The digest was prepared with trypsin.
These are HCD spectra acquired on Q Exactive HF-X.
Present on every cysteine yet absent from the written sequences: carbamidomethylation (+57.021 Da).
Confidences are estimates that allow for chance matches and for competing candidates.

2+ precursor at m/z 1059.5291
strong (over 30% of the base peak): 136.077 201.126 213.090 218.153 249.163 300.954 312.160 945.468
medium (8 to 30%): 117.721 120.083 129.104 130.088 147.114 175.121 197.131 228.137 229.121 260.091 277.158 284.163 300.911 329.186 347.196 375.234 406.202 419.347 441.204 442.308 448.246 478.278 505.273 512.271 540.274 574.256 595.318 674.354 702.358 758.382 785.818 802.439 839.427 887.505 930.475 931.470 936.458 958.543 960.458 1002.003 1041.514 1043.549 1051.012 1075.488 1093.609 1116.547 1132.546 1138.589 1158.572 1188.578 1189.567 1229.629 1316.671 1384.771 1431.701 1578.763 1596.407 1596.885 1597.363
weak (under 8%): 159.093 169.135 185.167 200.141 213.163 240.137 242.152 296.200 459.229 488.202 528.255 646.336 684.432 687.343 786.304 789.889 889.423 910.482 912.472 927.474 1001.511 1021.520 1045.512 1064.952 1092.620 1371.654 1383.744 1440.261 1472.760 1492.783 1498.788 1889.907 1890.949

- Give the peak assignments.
  147.11 [y1 +K], 218.15 [y2 +A], 347.20 [y3 +E], 448.25 [y4 +T], 595.32 [y5 +F], 758.38 [y6 +Y], 889.42 [y7 +M], 960.46 [y8 +A], 1075.49 [y9 +D], 1188.58 [y10 +L], 1316.67 [y11 +K], 1431.70 [y12 +D], 1578.76 [y13 +F], 789.89 [y13++], 839.43 [y14++ +V], 1889.91 [y16 +PD], 945.47 [y16++], 1002.00 [y17++ +L], 229.12 [b2 +DL], 441.20 [b4 +PD], 540.27 [b5 +V], 687.34 [b6 +F], 930.48 [b8 +DK], 1043.55 [b9 +L], 1158.57 [b10 +D], 1229.63 [b11 +A], 129.10 [y1-H2O], 130.09 [y1-NH3], 200.14 [y2-H2O], 329.19 [y3-H2O], 936.46 [y16-H2O++], 201.13 [a2], 1051.01 [precursor-NH3++], 213.09 [internal PD], 312.16 [internal PDV], 459.23 [internal PDVF], 574.26 [internal PDVFD], 702.36 [internal PDVFDK], 120.08 [imm F], 136.08 [imm Y], 931.47 [b8 13C]

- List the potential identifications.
  DLPDVFDKLDAMYFTEAK [near certain, 99%]

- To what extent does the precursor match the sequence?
  With a calculated m/z of 1059.5086, the error comes to +19.3 ppm.

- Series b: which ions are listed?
  b2, b4, b5, b6, b8, b9, b10 and b11.

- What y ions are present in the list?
  y1, y2, y3, y4, y5, y6, y7, y8, y9, y10, y11, y12, y13, y14, y16 and y17.